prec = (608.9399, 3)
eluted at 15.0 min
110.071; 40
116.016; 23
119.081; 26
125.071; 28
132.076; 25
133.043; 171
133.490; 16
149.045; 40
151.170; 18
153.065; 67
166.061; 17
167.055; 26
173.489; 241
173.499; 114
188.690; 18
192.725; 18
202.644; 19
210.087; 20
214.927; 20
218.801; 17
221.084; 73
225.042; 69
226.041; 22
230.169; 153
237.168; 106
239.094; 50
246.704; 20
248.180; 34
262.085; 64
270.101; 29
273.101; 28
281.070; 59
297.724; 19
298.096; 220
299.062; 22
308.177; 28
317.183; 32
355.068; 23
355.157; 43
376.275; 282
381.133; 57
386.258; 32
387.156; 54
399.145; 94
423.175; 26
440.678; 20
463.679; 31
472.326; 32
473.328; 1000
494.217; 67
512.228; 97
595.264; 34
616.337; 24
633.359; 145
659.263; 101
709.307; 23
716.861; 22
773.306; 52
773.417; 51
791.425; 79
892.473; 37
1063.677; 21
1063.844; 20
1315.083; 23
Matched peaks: 110.071 [imm. H], 133.043 [a1], 230.169 [tag ion], 237.168 [y2++], 262.085 [int M(ox)N], 270.101 [a2], 298.096 [b2], 317.183 [y3++], 376.275 [y1], 381.133 [b3-H2O], 387.156 [b6++], 399.145 [b3], 473.328 [y2], 494.217 [b4-H2O], 512.228 [b4], 595.264 [b5-CH4SO], 616.337 [y3-NH3], 633.359 [y3], 659.263 [b5], 709.307 [b6-CH4SO], 773.306 [b6], 773.417 [y5-H2O], 791.425 [y5], 892.473 [y6]
Plausible peptides:
1. C(cam)HTIM(ox)NC(cam)TGTC(cam)PK(tmt), probability 99%
Modified residues: carbamidomethylation on C1, oxidation on M5, carbamidomethylation on C7, carbamidomethylation on C11 and a TMT 6/10/11-plex tag on K13
Elemental formula: C69[13C]4H122N21[15N]O24S4
Error: -0.6 ppm
Matched intensity: 67%
Bond coverage: 10 of 12
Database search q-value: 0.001
Residues whose order the peaks leave open: C1-H2, G9-T10

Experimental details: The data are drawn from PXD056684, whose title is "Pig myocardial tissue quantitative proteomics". Taxonomy: Sus scrofa domesticus. Conditions of this sample: strain: Large White; material: myocardial tissue. Peptides were produced with trypsin as the protease. Instrument = Orbitrap Fusion; fragmentation = HCD.